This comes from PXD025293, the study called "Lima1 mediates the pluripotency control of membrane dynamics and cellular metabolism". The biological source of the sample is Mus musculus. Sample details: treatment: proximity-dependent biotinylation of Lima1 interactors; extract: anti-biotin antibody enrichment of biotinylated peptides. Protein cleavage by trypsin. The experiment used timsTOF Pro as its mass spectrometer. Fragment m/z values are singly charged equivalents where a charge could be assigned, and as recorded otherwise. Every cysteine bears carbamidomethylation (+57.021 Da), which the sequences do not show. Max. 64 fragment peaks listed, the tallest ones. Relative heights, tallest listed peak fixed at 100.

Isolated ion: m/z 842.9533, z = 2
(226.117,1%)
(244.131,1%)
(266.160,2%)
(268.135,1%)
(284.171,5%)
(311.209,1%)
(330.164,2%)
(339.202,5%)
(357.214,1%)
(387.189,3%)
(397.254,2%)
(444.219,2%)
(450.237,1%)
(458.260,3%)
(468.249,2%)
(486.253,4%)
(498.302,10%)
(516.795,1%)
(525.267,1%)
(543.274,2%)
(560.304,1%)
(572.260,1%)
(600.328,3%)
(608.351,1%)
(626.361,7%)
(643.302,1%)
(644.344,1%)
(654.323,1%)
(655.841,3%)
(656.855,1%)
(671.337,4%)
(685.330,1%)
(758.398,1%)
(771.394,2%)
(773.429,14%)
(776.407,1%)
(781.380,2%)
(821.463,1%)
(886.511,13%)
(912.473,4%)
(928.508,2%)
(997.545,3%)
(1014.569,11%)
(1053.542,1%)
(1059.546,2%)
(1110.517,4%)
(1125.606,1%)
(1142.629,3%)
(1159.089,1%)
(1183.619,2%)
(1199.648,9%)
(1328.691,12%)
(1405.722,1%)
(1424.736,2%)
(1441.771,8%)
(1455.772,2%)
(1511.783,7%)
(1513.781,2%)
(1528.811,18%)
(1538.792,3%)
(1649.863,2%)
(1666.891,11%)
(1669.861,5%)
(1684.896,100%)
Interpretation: GVSLEGQQLFQTIHK
ID confidence: near certain
Mods: none
Molecular formula: C75H121N21O23
Calculated mass: 1683.8944 Da
Matched intensity: 83%
Bonds covered: 13 of 14
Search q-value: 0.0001
Organism: Mus musculus
Identified fragments:
(226.117,1%) = b3-H2O
(244.131,1%) = b3
(266.160,2%) = y2-H2O
(268.135,1%) = unknown
(284.171,5%) = y2
(311.209,1%) = unknown
(330.164,2%) = internal-SLE
(339.202,5%) = b4-H2O
(357.214,1%) = b4
(387.189,3%) = internal-SLEG
(397.254,2%) = y3
(444.219,2%) = unknown
(450.237,1%) = unknown
(458.260,3%) = a5
(468.249,2%) = b5-H2O
(486.253,4%) = b5
(498.302,10%) = y4
(516.795,1%) = unknown
(525.267,1%) = b6-H2O
(543.274,2%) = b6
(560.304,1%) = unknown
(572.260,1%) = unknown
(600.328,3%) = y10++
(608.351,1%) = y5-H2O
(626.361,7%) = y5
(643.302,1%) = unknown
(644.344,1%) = unknown
(654.323,1%) = unknown
(655.841,3%) = y11-H2O++
(656.855,1%) = unknown
(671.337,4%) = b7
(685.330,1%) = unknown
(758.398,1%) = unknown
(771.394,2%) = unknown
(773.429,14%) = y6
(776.407,1%) = unknown
(781.380,2%) = b8-H2O
(821.463,1%) = unknown
(886.511,13%) = y7
(912.473,4%) = b9
(928.508,2%) = unknown
(997.545,3%) = y8-NH3
(1014.569,11%) = y8
(1053.542,1%) = unknown
(1059.546,2%) = b10
(1110.517,4%) = unknown
(1125.606,1%) = y9-NH3
(1142.629,3%) = y9
(1159.089,1%) = unknown
(1183.619,2%) = unknown
(1199.648,9%) = y10
(1328.691,12%) = y11
(1405.722,1%) = unknown
(1424.736,2%) = y12-NH3
(1441.771,8%) = y12
(1455.772,2%) = unknown
(1511.783,7%) = y13-NH3
(1513.781,2%) = unknown
(1528.811,18%) = y13
(1538.792,3%) = b14
(1649.863,2%) = unknown
(1666.891,11%) = unknown
(1669.861,5%) = unknown
(1684.896,100%) = parent